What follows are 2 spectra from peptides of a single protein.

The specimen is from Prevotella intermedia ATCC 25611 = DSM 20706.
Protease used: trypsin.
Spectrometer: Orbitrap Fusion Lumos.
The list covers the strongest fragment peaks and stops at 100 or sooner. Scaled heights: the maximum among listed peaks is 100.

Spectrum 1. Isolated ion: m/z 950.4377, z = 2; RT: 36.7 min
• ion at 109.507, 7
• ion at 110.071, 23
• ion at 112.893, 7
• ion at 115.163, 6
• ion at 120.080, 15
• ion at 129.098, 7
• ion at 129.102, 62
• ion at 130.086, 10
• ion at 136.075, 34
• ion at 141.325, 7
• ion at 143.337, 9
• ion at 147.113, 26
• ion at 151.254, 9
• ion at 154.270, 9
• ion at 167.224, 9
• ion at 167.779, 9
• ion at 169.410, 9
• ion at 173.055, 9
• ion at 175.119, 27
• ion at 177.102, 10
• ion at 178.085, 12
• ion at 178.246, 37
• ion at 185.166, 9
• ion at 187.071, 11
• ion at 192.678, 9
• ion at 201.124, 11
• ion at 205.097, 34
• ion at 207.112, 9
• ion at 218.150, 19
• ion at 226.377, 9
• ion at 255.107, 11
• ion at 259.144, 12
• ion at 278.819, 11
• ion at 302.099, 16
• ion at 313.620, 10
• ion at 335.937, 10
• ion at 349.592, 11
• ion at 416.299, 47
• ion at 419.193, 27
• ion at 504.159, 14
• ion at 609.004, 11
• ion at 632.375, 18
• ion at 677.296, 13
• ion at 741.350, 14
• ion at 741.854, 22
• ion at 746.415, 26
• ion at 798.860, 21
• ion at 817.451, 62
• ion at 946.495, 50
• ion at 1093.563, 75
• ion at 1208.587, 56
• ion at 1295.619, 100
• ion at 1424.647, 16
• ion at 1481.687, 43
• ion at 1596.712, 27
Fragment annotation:
175.119 y1 +R
416.299 y3 +KL
632.375 y5 +TD
746.415 y6 +N
817.451 y7 +A
946.495 y8 +E
1093.563 y9 +F
1208.587 y10 +D
1295.619 y11 +S
1481.687 y13 +GE
741.350 y13++
1596.712 y14 +D
798.860 y14++
205.097 b2 +FG
419.193 b4 +VD
177.102 a2
173.055 internal-DG
187.071 internal-GE
302.099 internal-DGE
120.080 F immonium
741.854 y13++ isotope
Leading candidate: FGVDGESDFEANTDKLR
Match probability: 0.99

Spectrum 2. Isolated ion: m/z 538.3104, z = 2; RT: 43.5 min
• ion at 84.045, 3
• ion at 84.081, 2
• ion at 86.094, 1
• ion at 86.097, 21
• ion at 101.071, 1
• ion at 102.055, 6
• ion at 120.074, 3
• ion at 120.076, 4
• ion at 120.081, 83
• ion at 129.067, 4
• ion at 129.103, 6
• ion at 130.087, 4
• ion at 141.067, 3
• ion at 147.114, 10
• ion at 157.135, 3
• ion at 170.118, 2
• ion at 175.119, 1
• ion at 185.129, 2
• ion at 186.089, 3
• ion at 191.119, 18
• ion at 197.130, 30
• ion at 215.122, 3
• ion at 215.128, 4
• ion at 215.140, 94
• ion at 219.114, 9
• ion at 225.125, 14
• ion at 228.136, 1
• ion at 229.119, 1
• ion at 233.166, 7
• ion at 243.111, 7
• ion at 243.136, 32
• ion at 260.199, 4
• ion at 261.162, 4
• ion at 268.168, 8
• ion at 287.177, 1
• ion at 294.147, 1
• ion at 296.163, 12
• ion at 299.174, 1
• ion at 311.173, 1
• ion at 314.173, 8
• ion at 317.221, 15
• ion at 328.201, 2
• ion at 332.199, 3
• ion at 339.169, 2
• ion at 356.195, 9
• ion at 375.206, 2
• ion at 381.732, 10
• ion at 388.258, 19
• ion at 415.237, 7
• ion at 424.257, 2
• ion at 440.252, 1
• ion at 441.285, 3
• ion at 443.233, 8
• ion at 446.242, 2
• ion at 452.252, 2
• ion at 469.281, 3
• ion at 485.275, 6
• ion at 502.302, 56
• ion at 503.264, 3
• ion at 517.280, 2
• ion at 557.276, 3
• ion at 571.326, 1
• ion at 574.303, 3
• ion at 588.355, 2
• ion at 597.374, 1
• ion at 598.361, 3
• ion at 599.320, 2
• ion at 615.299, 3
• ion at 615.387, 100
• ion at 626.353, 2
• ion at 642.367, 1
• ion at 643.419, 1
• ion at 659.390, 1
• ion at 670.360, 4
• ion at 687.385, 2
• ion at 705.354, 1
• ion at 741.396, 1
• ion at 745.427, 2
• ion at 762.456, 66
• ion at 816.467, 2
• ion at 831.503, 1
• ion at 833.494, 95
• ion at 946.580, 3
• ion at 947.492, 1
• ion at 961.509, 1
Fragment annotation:
147.114 y1 +K
260.199 y2 +I
317.221 y3 +G
388.258 y4 +A
502.302 y5 +N
615.387 y6 +L
762.456 y7 +F
381.732 y7++
833.494 y8 +A
946.580 y9 +L
243.136 b2 +EL
314.173 b3 +A
129.103 y1-H2O
130.087 y1-NH3
485.275 y5-NH3
598.361 y6-NH3
745.427 y7-NH3
816.467 y8-NH3
225.125 b2-H2O
296.163 b3-H2O
443.233 b4-H2O
670.360 b6-H2O
741.396 b7-H2O
102.055 a1
215.140 a2
101.071 internal-AG-CO
129.067 internal-AG
157.135 internal-LA-CO
185.129 internal-LA
186.089 internal-NA
191.119 internal-AF-CO
219.114 internal-AF
228.136 internal-LN
233.166 internal-FL-CO
243.111 internal-NAG
261.162 internal-FL
299.174 internal-LNA
332.199 internal-LAF
356.195 internal-LNAG
375.206 internal-FLN
446.242 internal-AFLN
84.045 E-H2O immonium
84.081 K-NH3 immonium
86.097 L/I immonium
120.081 F immonium
Leading candidate: ELAFLNAGIK
Match probability: 0.99

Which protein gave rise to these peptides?
DNA gyrase subunit B (gyrB, A0A1P8JI35).

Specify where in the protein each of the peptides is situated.
ELAFLNAGIK (197-206), FGVDGESDFEANTDKLR (491-507).

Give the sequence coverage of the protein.
The protein has 656 residues and they cover 27 of them (4%).